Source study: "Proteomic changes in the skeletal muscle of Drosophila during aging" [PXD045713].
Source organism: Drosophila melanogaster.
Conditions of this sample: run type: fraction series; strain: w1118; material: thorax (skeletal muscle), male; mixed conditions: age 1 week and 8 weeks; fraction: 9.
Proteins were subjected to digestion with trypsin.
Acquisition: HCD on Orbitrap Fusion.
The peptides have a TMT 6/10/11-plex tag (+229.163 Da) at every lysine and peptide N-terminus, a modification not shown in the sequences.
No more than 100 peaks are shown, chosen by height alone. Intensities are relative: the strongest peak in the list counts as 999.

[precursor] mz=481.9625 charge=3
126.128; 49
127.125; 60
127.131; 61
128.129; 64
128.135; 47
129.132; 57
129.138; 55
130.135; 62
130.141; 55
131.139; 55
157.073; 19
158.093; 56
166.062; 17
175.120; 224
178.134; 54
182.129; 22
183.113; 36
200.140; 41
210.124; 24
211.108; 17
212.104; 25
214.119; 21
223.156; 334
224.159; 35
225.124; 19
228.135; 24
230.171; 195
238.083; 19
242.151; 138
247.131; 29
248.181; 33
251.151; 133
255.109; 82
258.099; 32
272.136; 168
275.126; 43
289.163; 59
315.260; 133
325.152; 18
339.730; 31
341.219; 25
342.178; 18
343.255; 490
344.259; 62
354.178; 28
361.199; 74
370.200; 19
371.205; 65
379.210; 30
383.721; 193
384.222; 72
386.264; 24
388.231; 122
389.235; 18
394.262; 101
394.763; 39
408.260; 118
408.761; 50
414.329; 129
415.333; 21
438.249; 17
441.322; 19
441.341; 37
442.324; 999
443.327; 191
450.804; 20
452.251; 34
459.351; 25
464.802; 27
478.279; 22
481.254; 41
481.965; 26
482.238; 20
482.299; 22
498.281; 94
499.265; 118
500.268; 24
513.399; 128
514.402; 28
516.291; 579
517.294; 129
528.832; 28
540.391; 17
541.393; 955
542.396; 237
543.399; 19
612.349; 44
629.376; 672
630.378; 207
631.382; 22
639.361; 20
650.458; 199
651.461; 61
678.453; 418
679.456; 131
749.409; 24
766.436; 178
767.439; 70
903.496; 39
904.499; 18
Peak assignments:
m/z 175.120: y1 +R
m/z 289.163: y2 +N
m/z 388.231: y3 +V
m/z 516.291: y4 +Q
m/z 629.376: y5 +I
m/z 766.436: y6 +H
m/z 383.721: y6(2+)
m/z 903.496: y7 +H
m/z 452.251: y7(2+)
m/z 343.255: b1 +L
m/z 442.324: b2 +V
m/z 541.393: b3 +V
m/z 678.453: b4 +H
m/z 339.730: b4(2+)
m/z 408.260: b5(2+) +H
m/z 464.802: b6(2+) +I
m/z 528.832: b7(2+) +Q
m/z 158.093: y1-NH3
m/z 272.136: y2-NH3
m/z 371.205: y3-NH3
m/z 498.281: y4-H2O
m/z 499.265: y4-NH3
m/z 612.349: y5-NH3
m/z 749.409: y6-NH3
m/z 315.260: a1
m/z 414.329: a2
m/z 513.399: a3
m/z 650.458: a4
m/z 481.965: p(3+)
m/z 200.140: internal-QV-CO
m/z 214.119: internal-VN
m/z 223.156: internal-HI-CO
m/z 228.135: internal-QV
m/z 242.151: internal-IQ
m/z 247.131: internal-HH-CO
m/z 251.151: internal-HI
m/z 275.126: internal-HH
m/z 341.219: internal-IQV
m/z 342.178: internal-QVN
m/z 379.210: internal-HIQ
m/z 478.279: internal-HIQV
m/z 230.171: whole tag
m/z 126.128: reporter
m/z 127.125: reporter
m/z 127.131: reporter
m/z 128.129: reporter
m/z 128.135: reporter
m/z 129.132: reporter
m/z 129.138: reporter
m/z 130.135: reporter
m/z 130.141: reporter
m/z 131.139: reporter
m/z 224.159: internal-HI-CO 13C
m/z 344.259: b1 13C
m/z 384.222: y6(2+) 13C
m/z 389.235: y3 13C
m/z 408.761: b5(2+) 13C
m/z 415.333: a2 13C
m/z 443.327: b2 13C
m/z 482.299: p(3+) 13C
m/z 500.268: y4-NH3 13C
m/z 514.402: a3 13C
m/z 517.294: y4 13C
m/z 542.396: b3 13C
m/z 543.399: b3 13C2
m/z 630.378: y5 13C
m/z 631.382: y5 13C2
m/z 651.461: a4 13C
m/z 679.456: b4 13C
m/z 767.439: y6 13C
m/z 904.499: y7 13C
Peptide matches:
  LVVHHIQVNR | 99%
Formula: C62[13C]4H111N20[15N]O15 | Calculated monoisotopic mass: 1442.8673 Da | Share of listed intensity explained: 91% | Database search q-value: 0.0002 | Protein match: Large ribosomal subunit protein uL22 (RpL17, Q9W3W8) | Position in protein: 112-121 | Order not shown by the fragments: none